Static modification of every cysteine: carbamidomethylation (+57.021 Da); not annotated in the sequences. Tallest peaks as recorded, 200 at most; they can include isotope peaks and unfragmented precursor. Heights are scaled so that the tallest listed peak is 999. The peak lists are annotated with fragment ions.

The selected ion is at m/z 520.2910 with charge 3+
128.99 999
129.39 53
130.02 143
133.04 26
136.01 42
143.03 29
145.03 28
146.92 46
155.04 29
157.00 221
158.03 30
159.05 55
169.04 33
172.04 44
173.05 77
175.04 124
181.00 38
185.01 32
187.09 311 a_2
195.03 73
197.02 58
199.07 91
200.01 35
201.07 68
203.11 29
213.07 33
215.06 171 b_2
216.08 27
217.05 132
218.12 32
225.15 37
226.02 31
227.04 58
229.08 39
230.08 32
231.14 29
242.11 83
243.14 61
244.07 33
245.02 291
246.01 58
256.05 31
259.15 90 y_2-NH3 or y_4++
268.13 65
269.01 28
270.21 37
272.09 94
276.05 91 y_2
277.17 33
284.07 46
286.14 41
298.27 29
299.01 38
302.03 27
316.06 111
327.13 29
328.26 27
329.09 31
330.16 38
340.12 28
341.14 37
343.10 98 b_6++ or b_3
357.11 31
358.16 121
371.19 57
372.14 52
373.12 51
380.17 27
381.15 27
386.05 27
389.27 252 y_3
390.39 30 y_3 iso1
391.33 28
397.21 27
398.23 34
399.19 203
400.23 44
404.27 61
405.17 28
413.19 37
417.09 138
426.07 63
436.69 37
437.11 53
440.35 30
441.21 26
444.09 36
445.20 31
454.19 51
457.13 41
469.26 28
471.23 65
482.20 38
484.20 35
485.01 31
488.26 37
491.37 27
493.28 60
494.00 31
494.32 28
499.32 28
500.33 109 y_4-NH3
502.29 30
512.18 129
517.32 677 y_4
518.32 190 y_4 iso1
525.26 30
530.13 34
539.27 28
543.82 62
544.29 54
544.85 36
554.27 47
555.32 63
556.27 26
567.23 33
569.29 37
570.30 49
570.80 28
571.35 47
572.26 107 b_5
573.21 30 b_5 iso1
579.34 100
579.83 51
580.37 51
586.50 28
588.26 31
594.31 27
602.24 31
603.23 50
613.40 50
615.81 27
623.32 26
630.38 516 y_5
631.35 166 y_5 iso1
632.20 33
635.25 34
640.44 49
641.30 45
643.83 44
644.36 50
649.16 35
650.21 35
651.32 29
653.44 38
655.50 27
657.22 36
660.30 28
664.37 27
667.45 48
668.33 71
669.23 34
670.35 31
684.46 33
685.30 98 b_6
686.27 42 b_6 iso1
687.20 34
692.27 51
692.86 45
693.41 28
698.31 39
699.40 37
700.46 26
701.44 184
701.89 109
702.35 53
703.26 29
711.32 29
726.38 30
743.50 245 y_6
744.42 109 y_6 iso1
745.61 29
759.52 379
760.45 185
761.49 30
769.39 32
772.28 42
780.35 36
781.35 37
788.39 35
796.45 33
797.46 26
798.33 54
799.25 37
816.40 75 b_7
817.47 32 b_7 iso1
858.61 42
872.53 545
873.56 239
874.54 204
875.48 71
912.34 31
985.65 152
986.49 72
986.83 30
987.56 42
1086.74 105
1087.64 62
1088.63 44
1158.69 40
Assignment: TIQNDIMLLQLSR[+14.0157] [45%]; alternatively anything else [55%]
Precursor neutral mass: 1557.851 Da

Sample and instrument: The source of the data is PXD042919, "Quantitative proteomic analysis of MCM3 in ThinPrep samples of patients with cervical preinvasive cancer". Organism of origin: Homo sapiens. Sample conditions: material: cervical cytology cells (ThinPrep liquid-based sample); method: Orbitrap Fusion, DDA. Proteolytic enzyme: trypsin. Fragment masses are of low resolution, good to about 0.5 m/z.